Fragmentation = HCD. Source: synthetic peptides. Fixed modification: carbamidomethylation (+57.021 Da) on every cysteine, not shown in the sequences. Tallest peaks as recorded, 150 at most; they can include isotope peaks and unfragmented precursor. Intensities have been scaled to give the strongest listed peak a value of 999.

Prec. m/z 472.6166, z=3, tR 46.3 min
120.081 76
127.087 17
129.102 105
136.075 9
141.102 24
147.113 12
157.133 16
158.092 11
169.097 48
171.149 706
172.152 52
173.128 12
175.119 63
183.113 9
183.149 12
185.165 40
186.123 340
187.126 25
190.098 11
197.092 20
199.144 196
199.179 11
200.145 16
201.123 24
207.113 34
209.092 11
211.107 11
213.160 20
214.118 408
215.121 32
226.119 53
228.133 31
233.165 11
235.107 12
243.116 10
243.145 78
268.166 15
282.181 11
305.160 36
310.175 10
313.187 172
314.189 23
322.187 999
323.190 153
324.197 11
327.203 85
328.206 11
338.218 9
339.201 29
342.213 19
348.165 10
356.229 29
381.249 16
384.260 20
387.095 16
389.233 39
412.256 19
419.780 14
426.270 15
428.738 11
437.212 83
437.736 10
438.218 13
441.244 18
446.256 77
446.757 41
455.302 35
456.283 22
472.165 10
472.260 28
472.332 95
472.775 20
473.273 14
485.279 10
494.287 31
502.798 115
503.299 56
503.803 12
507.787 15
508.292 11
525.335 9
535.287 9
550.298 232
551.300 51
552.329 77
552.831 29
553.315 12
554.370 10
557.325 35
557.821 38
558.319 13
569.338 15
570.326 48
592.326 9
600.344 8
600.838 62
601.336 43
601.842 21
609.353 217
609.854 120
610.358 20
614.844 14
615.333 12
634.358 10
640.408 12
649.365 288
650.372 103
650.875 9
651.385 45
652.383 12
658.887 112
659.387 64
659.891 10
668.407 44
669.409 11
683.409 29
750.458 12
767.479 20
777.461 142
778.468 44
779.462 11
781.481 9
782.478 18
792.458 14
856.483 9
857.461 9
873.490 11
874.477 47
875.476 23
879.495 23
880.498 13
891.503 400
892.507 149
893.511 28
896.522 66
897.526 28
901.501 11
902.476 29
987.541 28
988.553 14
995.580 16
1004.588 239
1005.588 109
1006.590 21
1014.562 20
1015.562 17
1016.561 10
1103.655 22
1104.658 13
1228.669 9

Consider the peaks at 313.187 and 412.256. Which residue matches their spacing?
Peak-to-peak difference 99.069; matches valine (V), residue mass 99.068.

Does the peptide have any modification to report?
None to report.

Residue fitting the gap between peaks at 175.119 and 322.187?
The interval measures 147.068 and matches phenylalanine (F), residue mass 147.068.

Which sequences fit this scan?
VVNVINKVLDFR 99%

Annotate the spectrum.
120.081 -> imm F, 158.092 -> y1-17, 171.149 -> a2, 172.152 -> a2 isotope, 175.119 -> y1, 185.165 -> int. VI-28, 186.123 -> int. VN-28, 187.126 -> int. VN-28 isotope, 199.144 -> b2, 200.145 -> b2 isotope, 213.160 -> int. VI, 214.118 -> int. VN, 215.121 -> int. VN isotope, 228.133 -> int. IN, 243.145 -> int. NK, 305.160 -> y2-17, 313.187 -> b3, 314.189 -> b3 isotope, 322.187 -> y2, 323.190 -> y2 isotope, 327.203 -> int. NVI, 328.206 -> int. NVI isotope, 342.213 -> int. NKV, 356.229 -> int. INK, 384.260 -> a4, 389.233 -> y6^2+, 412.256 -> b4, 426.270 -> int. VNVI, 437.212 -> y3, 438.218 -> y3 isotope, 441.244 -> int. NVIN, 446.256 -> y7^2+, 446.757 -> y7^2+ isotope, 456.283 -> int. KVLD, 494.287 -> y8-17^2+, 502.798 -> y8^2+, 503.299 -> y8^2+ isotope, 503.803 -> y8^2+ 2nd isotope, 525.335 -> b5, 550.298 -> y4, 551.300 -> y4 isotope, 552.329 -> y9^2+, 552.831 -> y9^2+ isotope, 600.344 -> y10-18^2+, 600.838 -> y10-17^2+, 601.336 -> y10-17^2+ isotope, 601.842 -> y10-17^2+ 2nd isotope, 609.353 -> y10^2+, 609.854 -> y10^2+ isotope, 610.358 -> y10^2+ 2nd isotope, 649.365 -> y5, 650.372 -> y5 isotope, 658.887 -> y11^2+, 659.387 -> y11^2+ isotope, 659.891 -> y11^2+ 2nd isotope, 767.479 -> b7, 777.461 -> y6, 778.468 -> y6 isotope, 873.490 -> y7-18, 874.477 -> y7-17, 875.476 -> y7-17 isotope, 891.503 -> y7, 892.507 -> y7 isotope, 893.511 -> y7 2nd isotope, 1004.588 -> y8, 1005.588 -> y8 isotope, 1006.590 -> y8 2nd isotope, 1103.655 -> y9, 1104.658 -> y9 isotope

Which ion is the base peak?
Peak at m/z 322.187, assigned y2: the last 2 residues (FR), charge 1+.

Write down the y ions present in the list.
y1, y2, y3, y4, y5, y6, y7, y8, y9, y10 and y11.